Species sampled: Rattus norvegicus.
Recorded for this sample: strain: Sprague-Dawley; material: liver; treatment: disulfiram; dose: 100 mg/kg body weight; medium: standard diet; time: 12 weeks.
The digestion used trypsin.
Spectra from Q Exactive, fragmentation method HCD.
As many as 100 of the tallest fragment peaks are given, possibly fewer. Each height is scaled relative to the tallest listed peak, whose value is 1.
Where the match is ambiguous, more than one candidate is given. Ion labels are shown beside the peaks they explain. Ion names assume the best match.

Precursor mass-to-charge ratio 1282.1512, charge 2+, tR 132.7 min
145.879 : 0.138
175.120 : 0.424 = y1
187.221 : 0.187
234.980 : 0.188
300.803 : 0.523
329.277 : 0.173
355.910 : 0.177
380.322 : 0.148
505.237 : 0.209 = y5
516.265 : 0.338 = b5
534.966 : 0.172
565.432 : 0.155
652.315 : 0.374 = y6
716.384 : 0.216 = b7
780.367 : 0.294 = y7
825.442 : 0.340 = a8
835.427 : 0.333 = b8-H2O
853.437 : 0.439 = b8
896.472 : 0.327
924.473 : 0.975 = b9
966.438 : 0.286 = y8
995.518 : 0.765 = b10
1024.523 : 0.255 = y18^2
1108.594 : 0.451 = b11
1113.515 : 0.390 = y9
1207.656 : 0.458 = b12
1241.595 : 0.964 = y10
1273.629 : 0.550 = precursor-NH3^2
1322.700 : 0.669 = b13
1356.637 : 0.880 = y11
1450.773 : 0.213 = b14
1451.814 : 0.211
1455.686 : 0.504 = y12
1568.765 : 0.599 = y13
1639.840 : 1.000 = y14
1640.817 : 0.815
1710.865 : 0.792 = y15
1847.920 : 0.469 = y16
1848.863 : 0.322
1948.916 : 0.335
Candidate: LSSLDVTHAALVDKFWQFGGSER, 99%
Calculated mass: 2562.2867 Da
Intensity explained: 77%
Bonds covered: 14 of 22
From protein: Glycine N-acyltransferase-like protein (Glyatl1, B1H250)
Protein positions: 170-192
Order taken from the database: L1-D5, V6-T7, G19-E22